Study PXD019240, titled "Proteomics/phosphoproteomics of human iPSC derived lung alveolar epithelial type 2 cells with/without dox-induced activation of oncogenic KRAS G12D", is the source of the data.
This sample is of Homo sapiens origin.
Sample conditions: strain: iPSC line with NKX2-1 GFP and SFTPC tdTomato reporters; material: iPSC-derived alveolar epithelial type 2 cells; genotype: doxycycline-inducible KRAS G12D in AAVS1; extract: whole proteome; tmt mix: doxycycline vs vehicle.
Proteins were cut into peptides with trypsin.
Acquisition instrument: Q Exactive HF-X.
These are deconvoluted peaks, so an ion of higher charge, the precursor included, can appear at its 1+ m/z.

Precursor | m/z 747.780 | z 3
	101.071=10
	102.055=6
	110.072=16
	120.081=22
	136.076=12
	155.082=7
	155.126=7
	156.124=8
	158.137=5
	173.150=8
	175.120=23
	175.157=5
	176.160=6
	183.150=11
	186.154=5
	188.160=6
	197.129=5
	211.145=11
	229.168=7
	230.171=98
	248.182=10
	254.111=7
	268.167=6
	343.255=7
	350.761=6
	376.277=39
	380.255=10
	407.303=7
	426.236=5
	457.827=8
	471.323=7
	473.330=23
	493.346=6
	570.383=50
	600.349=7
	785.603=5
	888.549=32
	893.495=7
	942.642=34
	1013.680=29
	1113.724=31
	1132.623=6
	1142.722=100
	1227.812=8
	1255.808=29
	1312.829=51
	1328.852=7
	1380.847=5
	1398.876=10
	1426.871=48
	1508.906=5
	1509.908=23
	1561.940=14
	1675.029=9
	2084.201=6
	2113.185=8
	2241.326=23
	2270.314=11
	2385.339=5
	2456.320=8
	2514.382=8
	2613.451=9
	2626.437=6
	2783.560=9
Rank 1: DAGPLLISLK[+229.1629]DGYVPPK[+229.1629] - medium, 70%
Interpreted peaks:
	101.071=10 [?]
	102.055=6 [?]
	110.072=16 [?]
	120.081=22 [?]
	136.076=12 [Y immonium]
	155.082=7 [?]
	155.126=7 [?]
	156.124=8 [?]
	158.137=5 [?]
	173.150=8 [?]
	175.120=23 [?]
	175.157=5 [?]
	176.160=6 [?]
	183.150=11 [?]
	186.154=5 [?]
	188.160=6 [?]
	197.129=5 [?]
	211.145=11 [?]
	229.168=7 [?]
	230.171=98 [cleaved tag]
	248.182=10 [?]
	254.111=7 [?]
	268.167=6 [?]
	343.255=7 [?]
	350.761=6 [?]
	376.277=39 [y1]
	380.255=10 [?]
	407.303=7 [?]
	426.236=5 [?]
	457.827=8 [?]
	471.323=7 [?]
	473.330=23 [y2]
	493.346=6 [?]
	570.383=50 [y3]
	600.349=7 [?]
	785.603=5 [?]
	888.549=32 [?]
	893.495=7 [?]
	942.642=34 [?]
	1013.680=29 [?]
	1113.724=31 [?]
	1132.623=6 [?]
	1142.722=100 [?]
	1227.812=8 [?]
	1255.808=29 [?]
	1312.829=51 [?]
	1328.852=7 [?]
	1380.847=5 [?]
	1398.876=10 [?]
	1426.871=48 [?]
	1508.906=5 [?]
	1509.908=23 [?]
	1561.940=14 [y10]
	1675.029=9 [y11]
	2084.201=6 [?]
	2113.185=8 [?]
	2241.326=23 [prec]
	2270.314=11 [?]
	2385.339=5 [?]
	2456.320=8 [?]
	2514.382=8 [?]
	2613.451=9 [?]
	2626.437=6 [?]
	2783.560=9 [?]